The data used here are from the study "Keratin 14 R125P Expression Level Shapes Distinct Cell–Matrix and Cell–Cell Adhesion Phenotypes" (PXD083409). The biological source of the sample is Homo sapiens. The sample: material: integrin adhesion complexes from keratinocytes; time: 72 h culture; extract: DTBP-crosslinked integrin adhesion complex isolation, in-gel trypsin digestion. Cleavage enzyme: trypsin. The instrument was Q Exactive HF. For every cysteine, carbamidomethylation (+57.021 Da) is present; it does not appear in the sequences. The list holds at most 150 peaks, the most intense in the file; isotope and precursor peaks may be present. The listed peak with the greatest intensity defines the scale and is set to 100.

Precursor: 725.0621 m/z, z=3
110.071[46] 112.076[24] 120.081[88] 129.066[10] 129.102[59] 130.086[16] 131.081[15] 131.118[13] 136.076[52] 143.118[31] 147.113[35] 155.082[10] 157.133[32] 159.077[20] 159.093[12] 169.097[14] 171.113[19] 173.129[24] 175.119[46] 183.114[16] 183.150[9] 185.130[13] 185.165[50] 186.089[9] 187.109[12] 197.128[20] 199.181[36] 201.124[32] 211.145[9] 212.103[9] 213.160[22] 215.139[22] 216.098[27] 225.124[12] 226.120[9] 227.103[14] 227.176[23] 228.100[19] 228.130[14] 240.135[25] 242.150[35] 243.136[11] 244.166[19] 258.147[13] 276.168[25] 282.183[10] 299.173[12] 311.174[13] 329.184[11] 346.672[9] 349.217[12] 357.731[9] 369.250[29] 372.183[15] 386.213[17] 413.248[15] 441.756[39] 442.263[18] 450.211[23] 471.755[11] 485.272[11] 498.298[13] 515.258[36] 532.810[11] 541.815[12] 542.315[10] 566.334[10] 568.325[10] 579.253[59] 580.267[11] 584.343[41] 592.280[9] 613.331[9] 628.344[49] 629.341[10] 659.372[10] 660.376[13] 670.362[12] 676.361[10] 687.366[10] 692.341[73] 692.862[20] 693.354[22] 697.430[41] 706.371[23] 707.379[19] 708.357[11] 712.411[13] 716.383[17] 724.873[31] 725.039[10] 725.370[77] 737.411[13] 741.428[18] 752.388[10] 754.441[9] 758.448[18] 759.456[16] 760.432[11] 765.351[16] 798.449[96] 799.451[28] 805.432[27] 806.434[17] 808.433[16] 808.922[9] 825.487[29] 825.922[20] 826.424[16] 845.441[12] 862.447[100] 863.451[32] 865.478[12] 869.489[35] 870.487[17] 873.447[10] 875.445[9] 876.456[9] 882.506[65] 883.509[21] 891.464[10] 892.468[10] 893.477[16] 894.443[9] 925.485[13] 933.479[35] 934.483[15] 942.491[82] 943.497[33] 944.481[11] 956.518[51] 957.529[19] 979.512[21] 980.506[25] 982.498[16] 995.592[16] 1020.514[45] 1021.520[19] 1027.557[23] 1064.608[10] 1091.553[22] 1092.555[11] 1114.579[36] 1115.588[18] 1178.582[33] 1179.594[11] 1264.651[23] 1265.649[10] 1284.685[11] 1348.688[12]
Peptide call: LVKS[Formyl]QLQGLSASAGLLEQM[Oxidation]R, 0.55 / [Formyl]-LVKSQLQGLSASAGLLEQM[Oxidation]R, 0.20 / LVK[Formyl]SQLQGLSASAGLLEQM[Oxidation]R, 0.10 / something else, 0.15
The peaks do not settle the modification site.
Organism: Homo sapiens
Identified fragments (top candidate): 862.447 y7, 798.449 y7-CH4SO, 692.341 y5, 882.506 b8, 579.253 y4, 956.518 y9-CH4SO, 185.165 a2, 628.344 y5-CH4SO, 175.119 y1, 1020.514 y9, 584.343 b5, 697.430 b6, 441.756 b8^2+, 515.258 y4-CH4SO, 869.489 y8-CH4SO, 242.150 int AGL, 933.479 y8, 1178.582 y11, 863.451 y7 13C, 825.487 b7, 799.451 y7-CH4SO 13C, 805.432 y6, 216.098 int SAG, 240.135 int GLS-H2O, 1027.557 y10-CH4SO, 450.211 y3, 213.160 b2, 1091.553 y10, 883.509 b8 13C, 957.529 y9-CH4SO 13C, 1021.520 y9 13C, 741.428 b15^2+, 870.487 y8-CH4SO 13C, 806.434 y6 13C, 386.213 y3-CH4SO, 995.592 b9, 934.483 y8 13C, 413.248 b7^2+, 258.147 int GLS, 498.298 b9^2+, 541.815 b10^2+, 865.478 b8-NH3, 349.217 b6^2+, 299.173 int LQG, 1348.688 y13, 1092.555 y10 13C, 1179.594 y11 13C, 1284.685 y13-CH4SO, 532.810 b10-H2O^2+, 485.272 int KS[Formyl]QL, 329.184 int GLSA, 566.334 b5-H2O, 687.366 y19^3+, 629.341 y5-CH4SO 13C, 676.361 b14-NH3^2+, 542.315 b10^2+ 13C, 568.325 b11-H2O^2+, 1064.608 b10-H2O, 346.672 y5^2+